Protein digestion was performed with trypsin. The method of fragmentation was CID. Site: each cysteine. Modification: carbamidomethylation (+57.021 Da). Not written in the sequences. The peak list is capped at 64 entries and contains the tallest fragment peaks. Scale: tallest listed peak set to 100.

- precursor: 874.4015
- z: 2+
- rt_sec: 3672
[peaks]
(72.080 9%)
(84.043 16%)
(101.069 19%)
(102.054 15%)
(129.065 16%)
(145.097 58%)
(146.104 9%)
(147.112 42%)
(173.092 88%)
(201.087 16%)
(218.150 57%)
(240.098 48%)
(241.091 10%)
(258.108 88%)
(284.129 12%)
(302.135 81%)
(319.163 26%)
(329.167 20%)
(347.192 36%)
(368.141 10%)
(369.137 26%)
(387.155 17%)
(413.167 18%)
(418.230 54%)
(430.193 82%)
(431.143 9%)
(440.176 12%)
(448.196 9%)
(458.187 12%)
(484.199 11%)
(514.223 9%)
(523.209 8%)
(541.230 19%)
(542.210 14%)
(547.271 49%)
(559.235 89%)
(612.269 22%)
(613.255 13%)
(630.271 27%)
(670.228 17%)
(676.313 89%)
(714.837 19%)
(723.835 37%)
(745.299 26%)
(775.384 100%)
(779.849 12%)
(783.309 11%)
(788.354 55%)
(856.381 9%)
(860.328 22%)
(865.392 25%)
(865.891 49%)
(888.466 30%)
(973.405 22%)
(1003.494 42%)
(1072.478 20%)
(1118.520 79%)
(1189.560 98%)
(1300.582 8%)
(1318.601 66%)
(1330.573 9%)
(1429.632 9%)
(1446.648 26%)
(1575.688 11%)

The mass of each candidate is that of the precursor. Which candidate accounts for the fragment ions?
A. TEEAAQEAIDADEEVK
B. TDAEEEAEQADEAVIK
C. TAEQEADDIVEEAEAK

TAEQEADDIVEEAEAK, labeled C.

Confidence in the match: 0.99
Annotated peaks: 72.080 = imm(V); 84.043 = imm(E-H2O); 102.054 = imm(E); 145.097 = a2; 147.112 = y1; 173.092 = b2; 201.087 = int. AE; 218.150 = y2; 240.098 = int. EQ-H2O; 258.108 = int. EQ; 302.135 = b3; 347.192 = y3; 413.167 = b4-NH3; 418.230 = y4; 430.193 = b4; 431.143 = int. EADD; 458.187 = int. AEQE; 541.230 = b5-H2O; 542.210 = b5-NH3; 547.271 = y5; 559.235 = b5; 630.271 = b6; 676.313 = y6; 723.835 = y13²⁺; 745.299 = b7; 775.384 = y7; 788.354 = y14²⁺; 860.328 = b8; 865.392 = precursor-H2O²⁺; 865.891 = precursor-NH3²⁺; 888.466 = y8; 973.405 = b9; 1003.494 = y9; 1072.478 = b10; 1118.520 = y10; 1189.560 = y11; 1300.582 = y12-H2O; 1318.601 = y12; 1330.573 = b12; 1429.632 = y13-NH3; 1446.648 = y13; 1575.688 = y14